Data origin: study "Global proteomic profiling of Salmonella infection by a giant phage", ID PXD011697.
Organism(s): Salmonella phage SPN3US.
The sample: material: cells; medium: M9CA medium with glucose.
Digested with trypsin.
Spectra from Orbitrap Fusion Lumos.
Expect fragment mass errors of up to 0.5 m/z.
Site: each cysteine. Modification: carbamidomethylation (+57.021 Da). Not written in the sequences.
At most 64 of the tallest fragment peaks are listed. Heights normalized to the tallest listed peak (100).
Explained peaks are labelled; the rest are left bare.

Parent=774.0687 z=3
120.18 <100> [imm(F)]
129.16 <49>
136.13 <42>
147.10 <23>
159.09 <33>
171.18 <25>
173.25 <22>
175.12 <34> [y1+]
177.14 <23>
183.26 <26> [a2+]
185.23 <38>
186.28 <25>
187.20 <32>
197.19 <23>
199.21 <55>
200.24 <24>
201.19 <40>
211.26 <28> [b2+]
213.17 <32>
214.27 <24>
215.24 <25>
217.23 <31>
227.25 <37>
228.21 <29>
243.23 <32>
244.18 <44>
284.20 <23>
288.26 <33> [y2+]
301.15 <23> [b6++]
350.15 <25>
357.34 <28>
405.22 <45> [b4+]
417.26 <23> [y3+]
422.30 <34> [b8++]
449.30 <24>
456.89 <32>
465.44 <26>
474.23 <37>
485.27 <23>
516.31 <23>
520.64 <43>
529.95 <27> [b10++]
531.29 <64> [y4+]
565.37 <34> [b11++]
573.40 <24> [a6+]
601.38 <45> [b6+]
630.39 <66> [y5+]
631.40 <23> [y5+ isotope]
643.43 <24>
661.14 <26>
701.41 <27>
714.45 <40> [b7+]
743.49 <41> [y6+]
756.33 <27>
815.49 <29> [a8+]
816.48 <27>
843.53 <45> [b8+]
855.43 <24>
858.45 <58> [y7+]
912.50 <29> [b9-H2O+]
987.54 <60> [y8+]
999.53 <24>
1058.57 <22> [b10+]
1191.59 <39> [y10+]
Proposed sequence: (+26)-LAGHPVIESQAGFEDLVNELR
Estimated probability: 80%
Alternative assignments: none of these (confidence 20%)
Measured neutral mass: 2319.184 Da